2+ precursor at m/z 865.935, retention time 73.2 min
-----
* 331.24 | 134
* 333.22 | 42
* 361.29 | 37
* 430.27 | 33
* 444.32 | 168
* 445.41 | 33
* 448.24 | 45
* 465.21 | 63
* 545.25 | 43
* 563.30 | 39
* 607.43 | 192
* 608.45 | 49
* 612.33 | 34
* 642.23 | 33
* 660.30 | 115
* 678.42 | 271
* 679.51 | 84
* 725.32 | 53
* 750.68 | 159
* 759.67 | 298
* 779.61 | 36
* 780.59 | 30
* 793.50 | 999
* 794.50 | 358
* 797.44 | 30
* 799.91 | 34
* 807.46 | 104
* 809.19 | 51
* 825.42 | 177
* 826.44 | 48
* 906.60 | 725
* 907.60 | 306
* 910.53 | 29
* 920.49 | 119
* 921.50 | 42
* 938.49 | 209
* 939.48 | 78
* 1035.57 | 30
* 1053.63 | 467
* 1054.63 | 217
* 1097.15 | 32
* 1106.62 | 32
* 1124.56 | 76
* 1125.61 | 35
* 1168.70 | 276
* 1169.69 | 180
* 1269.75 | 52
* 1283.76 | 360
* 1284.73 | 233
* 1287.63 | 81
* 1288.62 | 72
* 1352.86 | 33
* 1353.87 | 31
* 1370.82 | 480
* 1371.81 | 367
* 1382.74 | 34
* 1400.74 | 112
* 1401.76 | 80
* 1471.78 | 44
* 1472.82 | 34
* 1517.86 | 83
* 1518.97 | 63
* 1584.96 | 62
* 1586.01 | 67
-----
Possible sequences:
#1 GGVFSDDFIDAYIALK (0.99)
Modified residues: none
Monoisotopic mass: 1729.8563 Da
Intensity explained: 95%
Bonds covered: 13 of 15
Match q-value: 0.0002
Residues the ladder does not order: D10-A11
Fragment annotation: 331.24 = y3; 444.32 = y4; 607.43 = y5; 793.50 = y7; 906.60 = y8; 1053.63 = y9; 1168.70 = y10; 1283.76 = y11; 1370.82 = y12; 1517.86 = y13; 759.67 = y13²⁺; 809.19 = y14²⁺; 361.29 = b4; 448.24 = b5; 563.30 = b6; 825.42 = b8; 938.49 = b9; 1124.56 = b11; 1287.63 = b12; 1400.74 = b13; 1471.78 = b14; 1584.96 = b15; 1352.86 = y12-H2O; 750.68 = y13-H2O²⁺; 430.27 = b5-H2O; 545.25 = b6-H2O; 660.30 = b7-H2O; 807.46 = b8-H2O; 920.49 = b9-H2O; 1106.62 = b11-H2O; 1269.75 = b12-H2O; 1382.74 = b13-H2O; 333.22 = a4; 797.44 = a8; 910.53 = a9; 678.42 = b7 or y6; 445.41 = y4 iso1; 608.45 = y5 iso1; 794.50 = y7 iso1; 826.44 = b8 iso1; 907.60 = y8 iso1; 939.48 = b9 iso1; 1054.63 = y9 iso1; 1125.61 = b11 iso1; 1169.69 = y10 iso1; 1284.73 = y11 iso1; 1288.62 = b12 iso1; 1353.87 = y12-H2O iso1; 1371.81 = y12 iso1; 1401.76 = b13 iso1; 1472.82 = b14 iso1; 1518.97 = y13 iso1; 1586.01 = b15 iso1

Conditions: Digestion enzyme: trypsin. MS2 resolution: low (0.5 m/z tolerance).